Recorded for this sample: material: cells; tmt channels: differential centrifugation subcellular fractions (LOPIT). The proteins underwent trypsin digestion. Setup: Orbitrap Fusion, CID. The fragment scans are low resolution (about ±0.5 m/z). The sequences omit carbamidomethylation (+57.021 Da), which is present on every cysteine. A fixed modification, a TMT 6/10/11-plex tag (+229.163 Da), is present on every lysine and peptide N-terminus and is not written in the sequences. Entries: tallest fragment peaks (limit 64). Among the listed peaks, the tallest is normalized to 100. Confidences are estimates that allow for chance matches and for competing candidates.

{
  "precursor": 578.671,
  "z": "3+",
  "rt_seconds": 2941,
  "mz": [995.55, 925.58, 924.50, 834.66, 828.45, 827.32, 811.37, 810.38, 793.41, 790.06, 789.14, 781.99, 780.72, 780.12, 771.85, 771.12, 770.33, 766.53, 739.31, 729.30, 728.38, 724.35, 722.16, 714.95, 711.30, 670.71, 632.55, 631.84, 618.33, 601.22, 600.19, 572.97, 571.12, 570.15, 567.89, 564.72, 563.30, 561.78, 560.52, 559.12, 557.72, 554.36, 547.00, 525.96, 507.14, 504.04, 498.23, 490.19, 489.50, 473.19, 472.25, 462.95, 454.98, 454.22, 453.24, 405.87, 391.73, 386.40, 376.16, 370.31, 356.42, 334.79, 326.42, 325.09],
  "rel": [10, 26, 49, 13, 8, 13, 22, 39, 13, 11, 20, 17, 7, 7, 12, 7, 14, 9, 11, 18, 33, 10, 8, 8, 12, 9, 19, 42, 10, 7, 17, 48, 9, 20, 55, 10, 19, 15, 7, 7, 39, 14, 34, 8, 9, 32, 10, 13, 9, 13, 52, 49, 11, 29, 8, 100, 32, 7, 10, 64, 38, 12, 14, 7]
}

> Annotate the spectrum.
472.25: y(4), 600.19: y(5), 728.38: y(6), 924.50: y(8), 462.95: y(8)^2+, 995.55: y(9), 498.23: y(9)^2+, 386.40: b(1), 334.79: b(4)^2+, 739.31: b(5), 370.31: b(5)^2+, 810.38: b(6), 405.87: b(6)^2+, 504.04: b(8)^2+, 567.89: b(9)^2+, 631.84: b(10)^2+, 724.35: b(12)^2+, 780.72: b(13)^2+, 793.41: b(6)-17, 714.95: b(12)-18^2+, 572.97: prec-18^3+, 473.19: y(4) M+1, 601.22: y(5) M+1, 729.30: y(6) M+1, 811.37: b(6) M+1, 925.58: y(8) M+1

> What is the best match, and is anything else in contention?
RGQPAAPVQQPSLR (prob. 99%)

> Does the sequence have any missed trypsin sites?
Missed cleavages: 1; C-terminal to R1.